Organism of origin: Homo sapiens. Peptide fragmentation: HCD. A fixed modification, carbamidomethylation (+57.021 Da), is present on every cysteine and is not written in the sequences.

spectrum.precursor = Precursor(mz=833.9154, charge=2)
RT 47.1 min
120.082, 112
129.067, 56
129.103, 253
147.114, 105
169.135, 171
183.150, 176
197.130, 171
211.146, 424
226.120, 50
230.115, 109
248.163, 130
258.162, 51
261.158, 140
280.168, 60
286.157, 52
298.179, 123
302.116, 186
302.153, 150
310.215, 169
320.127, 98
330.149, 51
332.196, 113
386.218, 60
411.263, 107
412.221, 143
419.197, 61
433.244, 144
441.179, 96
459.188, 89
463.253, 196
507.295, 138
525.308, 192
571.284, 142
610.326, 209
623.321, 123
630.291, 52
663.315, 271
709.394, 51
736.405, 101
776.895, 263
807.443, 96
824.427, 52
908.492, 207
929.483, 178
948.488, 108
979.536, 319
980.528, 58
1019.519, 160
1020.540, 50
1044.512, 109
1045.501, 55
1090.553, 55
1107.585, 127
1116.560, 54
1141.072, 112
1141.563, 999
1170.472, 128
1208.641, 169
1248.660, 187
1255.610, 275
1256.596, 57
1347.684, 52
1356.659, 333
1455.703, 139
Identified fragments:
ion	m/z
imm(F)	120.08
y1-H2O	129.10
y1	147.11
internal PV-CO	169.14
a2	183.15
internal PV	197.13
b2	211.15
internal QT	230.12
y2	248.16
internal PVT-H2O	280.17
internal PVT	298.18
b3	310.22
b4	411.26
internal PVTN	412.22
y4	463.25
b5-H2O	507.30
b5	525.31
y10^2+	571.28
y5	610.33
y6	709.39
y14^2+	776.90
prec-H2O^2+	824.43
y8	929.48
y9	1044.51
y10	1141.56
y11	1255.61
y12	1356.66
Match: LPVTNPDGYVFSQTK as its M+1 isotope
P(correct): 90%
Could also be: nothing close
Chemical formula: C76H116N18O24 | Monoisotopic mass: 1664.8410 Da | Taxon: Homo sapiens | Observed mass: 1665.816 Da (M+1 peak) | Order not fixed by the main ion series: G8-Y9, S12-Q13